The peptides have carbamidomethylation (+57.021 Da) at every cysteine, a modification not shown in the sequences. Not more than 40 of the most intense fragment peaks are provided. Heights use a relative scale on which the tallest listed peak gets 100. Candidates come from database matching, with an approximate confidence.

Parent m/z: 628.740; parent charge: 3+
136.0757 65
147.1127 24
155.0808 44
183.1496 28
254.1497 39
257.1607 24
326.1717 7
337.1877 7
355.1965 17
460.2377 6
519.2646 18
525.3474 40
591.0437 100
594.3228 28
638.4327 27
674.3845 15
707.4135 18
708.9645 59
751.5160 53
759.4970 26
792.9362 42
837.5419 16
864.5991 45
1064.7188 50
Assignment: IPGVTPAAISLLLIHLKK 99%
Modified residues: none
Formula: C90H158N22O21
Calculated mass: 1883.1972 Da
Bond coverage: 11 of 17
Protein: tRNA uridine 5-carboxymethylaminomethyl modification enzyme MnmG (mnmG, Q88RW8)
Residues: 603-620
Organism: Pseudomonas putida
Fragment ions: 147.1127 -> y1, 525.3474 -> y4, 638.4327 -> y5, 751.5160 -> y6, 864.5991 -> y7, 1064.7188 -> y9, 708.9645 -> y13^2, 759.4970 -> y14^2, 837.5419 -> y16^2, 591.0437 -> y17^3, 707.4135 -> b8, 183.1496 -> a2, 155.0808 -> int PG, 254.1497 -> int PGV, 355.1965 -> int PGVT

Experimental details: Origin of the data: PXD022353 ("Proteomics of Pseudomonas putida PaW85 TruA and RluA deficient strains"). Origin (species): Pseudomonas putida KT2440. Sample conditions: strain: PaW85 (KT2440 isogenic); material: whole cells; genotype: wild type; medium: M9 glucose + casamino acids; time: mid-log phase. Protein digestion was performed with trypsin. Source instrument: LTQ Orbitrap XL.